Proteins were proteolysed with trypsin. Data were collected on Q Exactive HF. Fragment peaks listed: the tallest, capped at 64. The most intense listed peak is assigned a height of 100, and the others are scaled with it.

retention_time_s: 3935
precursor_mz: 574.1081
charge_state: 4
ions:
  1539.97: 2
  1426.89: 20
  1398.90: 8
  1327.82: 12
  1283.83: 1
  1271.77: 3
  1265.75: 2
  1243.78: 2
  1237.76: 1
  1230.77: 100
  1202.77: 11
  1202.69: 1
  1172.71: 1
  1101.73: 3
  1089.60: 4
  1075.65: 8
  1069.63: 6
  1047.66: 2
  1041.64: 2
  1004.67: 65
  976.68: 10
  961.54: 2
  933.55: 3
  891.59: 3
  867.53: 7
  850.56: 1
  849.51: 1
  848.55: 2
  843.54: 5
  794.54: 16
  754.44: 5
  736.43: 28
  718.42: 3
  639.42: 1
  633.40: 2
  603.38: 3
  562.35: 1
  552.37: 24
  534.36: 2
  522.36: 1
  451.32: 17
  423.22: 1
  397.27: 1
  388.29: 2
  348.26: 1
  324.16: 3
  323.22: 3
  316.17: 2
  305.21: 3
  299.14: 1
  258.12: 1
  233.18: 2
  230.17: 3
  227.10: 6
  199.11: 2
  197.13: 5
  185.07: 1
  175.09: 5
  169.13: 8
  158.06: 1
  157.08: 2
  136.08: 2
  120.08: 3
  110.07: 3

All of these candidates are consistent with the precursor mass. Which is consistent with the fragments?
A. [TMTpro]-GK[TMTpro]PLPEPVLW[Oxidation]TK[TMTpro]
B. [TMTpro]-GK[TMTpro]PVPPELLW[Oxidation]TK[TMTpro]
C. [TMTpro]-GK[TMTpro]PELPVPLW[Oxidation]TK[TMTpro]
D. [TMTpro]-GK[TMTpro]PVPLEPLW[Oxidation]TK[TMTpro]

The peptide is [TMTpro]-GK[TMTpro]PLPEPVLW[Oxidation]TK[TMTpro] (A). Matched b and y ions per candidate: 12 for A, 8 for B, 9 for C and 8 for D.

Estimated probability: 90%
Ion assignments:
  169.13 internal PV-CO
  197.13 internal PV
  199.11 internal PE-CO
  227.10 internal PE
  305.21 intact tag
  316.17 internal LW[Oxidation]
  324.16 internal PEP
  423.22 internal PEPV
  451.32 y1
  534.36 y2-H2O
  552.37 y2
  736.43 y3-H2O
  754.44 y3
  794.54 b2
  849.51 y4-H2O
  867.53 y4
  891.59 b3
  976.68 a4
  1004.67 b4
  1101.73 b5
  1202.77 a6
  1230.77 b6
  1327.82 b7
  1398.90 a8
  1426.89 b8
  1539.97 b9